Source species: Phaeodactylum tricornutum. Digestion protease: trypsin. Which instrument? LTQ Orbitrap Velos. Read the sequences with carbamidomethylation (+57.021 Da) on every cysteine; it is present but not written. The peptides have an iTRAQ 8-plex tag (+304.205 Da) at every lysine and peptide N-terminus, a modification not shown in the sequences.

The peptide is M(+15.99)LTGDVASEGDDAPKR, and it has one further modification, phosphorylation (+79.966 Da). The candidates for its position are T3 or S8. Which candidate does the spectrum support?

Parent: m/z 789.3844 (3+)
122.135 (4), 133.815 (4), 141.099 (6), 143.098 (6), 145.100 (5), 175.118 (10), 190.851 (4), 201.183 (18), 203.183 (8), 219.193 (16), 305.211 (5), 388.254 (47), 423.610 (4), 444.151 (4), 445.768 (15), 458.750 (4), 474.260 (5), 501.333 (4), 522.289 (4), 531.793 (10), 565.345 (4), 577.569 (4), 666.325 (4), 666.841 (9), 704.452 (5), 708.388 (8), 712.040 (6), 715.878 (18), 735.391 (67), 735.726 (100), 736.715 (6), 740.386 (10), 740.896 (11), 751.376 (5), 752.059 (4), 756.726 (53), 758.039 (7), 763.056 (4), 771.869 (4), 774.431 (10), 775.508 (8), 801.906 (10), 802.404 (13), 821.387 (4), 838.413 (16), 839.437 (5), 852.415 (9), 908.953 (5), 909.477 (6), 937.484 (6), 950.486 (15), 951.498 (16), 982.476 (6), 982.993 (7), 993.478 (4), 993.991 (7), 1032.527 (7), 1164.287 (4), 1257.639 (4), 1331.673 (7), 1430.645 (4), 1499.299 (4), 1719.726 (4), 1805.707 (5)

Modification at S8 explains b5 at 838.413 and b6 at 937.484; modification at T3 does not. M(+15.99)LTGDVAS(+79.97)EGDDAPKR, with S8 as the site.

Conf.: 0.99
Annotated peaks:
mz,ion
175.12,y1
305.21,cleaved tag
388.25,y4++
445.77,y5++
501.33,b2-CH4SO
531.79,y7++
715.88,y11-H3PO4++
756.73,prec-H3PO4+++
775.51,y4
801.91,y13-H3PO4++
802.40,y13-H3PO4++ iso1
838.41,b5
852.42,y14-H3PO4++
908.95,y15-H3PO4++
937.48,b6
1331.67,y10-H3PO4